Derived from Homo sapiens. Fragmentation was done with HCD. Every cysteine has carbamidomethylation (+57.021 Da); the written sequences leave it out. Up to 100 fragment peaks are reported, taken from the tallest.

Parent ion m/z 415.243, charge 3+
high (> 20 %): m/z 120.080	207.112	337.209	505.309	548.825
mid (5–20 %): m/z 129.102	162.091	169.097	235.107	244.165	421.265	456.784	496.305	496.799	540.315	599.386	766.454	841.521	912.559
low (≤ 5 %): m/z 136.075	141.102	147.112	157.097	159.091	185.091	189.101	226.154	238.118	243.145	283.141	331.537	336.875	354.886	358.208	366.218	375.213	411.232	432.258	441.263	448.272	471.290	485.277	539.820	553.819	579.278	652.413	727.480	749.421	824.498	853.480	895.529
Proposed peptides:
1. FSPANKKLNPK (prob. 0.99)
Calculated mass: 1242.7085 Da | Share of listed intensity explained: 89% | Source protein: Protein disulfide-isomerase A3 (PDIA3, P30101) | Position in protein: 455-465 | Taxon: Homo sapiens | Precursor neutral mass: 1242.707 Da
Assigned peaks:
* 147.112 = y1
* 244.165 = y2
* 358.208 = y3
* 471.290 = y4
* 599.386 = y5
* 727.480 = y6
* 841.521 = y7
* 421.265 = y7++
* 912.559 = y8
* 456.784 = y8++
* 505.309 = y9++
* 337.209 = y9+++
* 548.825 = y10++
* 366.218 = y10+++
* 235.107 = b2
* 129.102 = y1-H2O
* 226.154 = y2-H2O
* 824.498 = y7-NH3
* 895.529 = y8-NH3
* 448.272 = y8-NH3++
* 496.799 = y9-NH3++
* 539.820 = y10-H2O++
* 540.315 = y10-NH3++
* 207.112 = a2
* 141.102 = internal PA-CO
* 157.097 = internal SP-CO
* 169.097 = internal PA
* 185.091 = internal SP
* 243.145 = internal NK
* 283.141 = internal PAN
* 411.232 = internal PANK
* 652.413 = internal PANKKL
* 120.080 = Imm-F